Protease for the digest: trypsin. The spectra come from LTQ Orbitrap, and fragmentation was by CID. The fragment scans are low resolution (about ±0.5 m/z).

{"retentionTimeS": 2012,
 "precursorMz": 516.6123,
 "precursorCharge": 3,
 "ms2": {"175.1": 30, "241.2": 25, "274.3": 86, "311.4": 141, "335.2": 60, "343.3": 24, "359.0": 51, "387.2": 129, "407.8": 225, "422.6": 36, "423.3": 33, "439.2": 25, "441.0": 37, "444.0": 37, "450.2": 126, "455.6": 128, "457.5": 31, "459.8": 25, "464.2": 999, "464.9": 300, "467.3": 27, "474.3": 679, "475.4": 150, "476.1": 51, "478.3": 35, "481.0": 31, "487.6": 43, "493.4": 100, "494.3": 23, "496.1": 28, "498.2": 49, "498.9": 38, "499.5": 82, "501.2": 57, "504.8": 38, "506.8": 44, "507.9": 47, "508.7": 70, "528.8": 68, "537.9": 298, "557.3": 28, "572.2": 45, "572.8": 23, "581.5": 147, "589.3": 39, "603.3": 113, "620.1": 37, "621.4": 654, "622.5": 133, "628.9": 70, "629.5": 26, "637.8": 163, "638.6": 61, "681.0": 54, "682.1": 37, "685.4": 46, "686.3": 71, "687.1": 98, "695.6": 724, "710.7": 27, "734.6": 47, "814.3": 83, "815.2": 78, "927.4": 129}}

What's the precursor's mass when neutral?
(m/z − 1.00728) × 3 = 1546.815 Da.

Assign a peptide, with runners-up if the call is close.
SAGRPSEELFSLVR
Estimated confidence: firm, 99%
Competing matches: none close

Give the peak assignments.
175.1 y1, 274.3 y2, 387.2 y3, 474.3 y4, 621.4 y5, 311.4 y5++, 734.6 y6, 695.6 y12++, 685.4 b7, 343.3 b7++, 814.3 b8, 407.8 b8++, 927.4 b9, 537.9 b10++, 581.5 b11++, 637.8 b12++, 603.3 y5-H2O, 464.2 b9++ or y12+++, 475.4 y4 M+1, 622.5 y5 M+1

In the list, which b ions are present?
b7, b8, b9, b10, b11 and b12.